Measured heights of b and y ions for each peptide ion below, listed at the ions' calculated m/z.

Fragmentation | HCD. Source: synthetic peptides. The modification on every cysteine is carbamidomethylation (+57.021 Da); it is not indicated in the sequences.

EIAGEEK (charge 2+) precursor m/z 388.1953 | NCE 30
```
147.113 21 (y1)
243.134 9 (b2)
267.132 11 (y5++)
276.155 26 (y2)
462.219 64 (y4)
533.257 100 (y5)
```

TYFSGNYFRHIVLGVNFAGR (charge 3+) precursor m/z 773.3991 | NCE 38
```
175.119 55 (y1)
232.140 4 (y2)
265.118 68 (b2)
303.178 13 (y3)
450.246 6 (y4)
564.289 17 (y5)
663.357 13 (y6)
720.379 65 (y7)
743.425 5 (y13++)
824.957 6 (y14++)
833.463 56 (y8)
881.979 8 (y15++)
910.489 25 (y16++)
932.531 67 (y9)
954.005 82 (y17++)
1027.540 100 (y18++)
1045.615 25 (y10)
1136.516 7 (b9)
1182.674 32 (y11)
```

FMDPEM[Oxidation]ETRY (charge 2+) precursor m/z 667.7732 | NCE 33
```
182.081 22 (y1)
279.116 20 (b2)
338.182 6 (y2)
394.143 20 (b3)
439.230 33 (y3)
471.205 61 (y7++)
528.719 6 (y8++)
568.273 22 (y4)
715.308 22 (y5)
844.351 17 (y6)
941.403 100 (y7)
1056.430 41 (y8)
1187.471 9 (y9)
```

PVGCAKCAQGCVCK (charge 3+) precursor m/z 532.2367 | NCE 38
```
147.113 33 (y1)
197.128 37 (b2)
254.150 16 (b3)
307.143 100 (y2)
406.212 20 (y3)
485.218 12 (b5)
555.746 12 (y9++)
623.264 59 (y5)
671.280 11 (y11++)
699.791 53 (y12++)
749.325 26 (y13++)
751.323 18 (y6)
822.360 32 (y7)
982.390 56 (y8)
1110.485 14 (y9)
1181.522 10 (y10)
```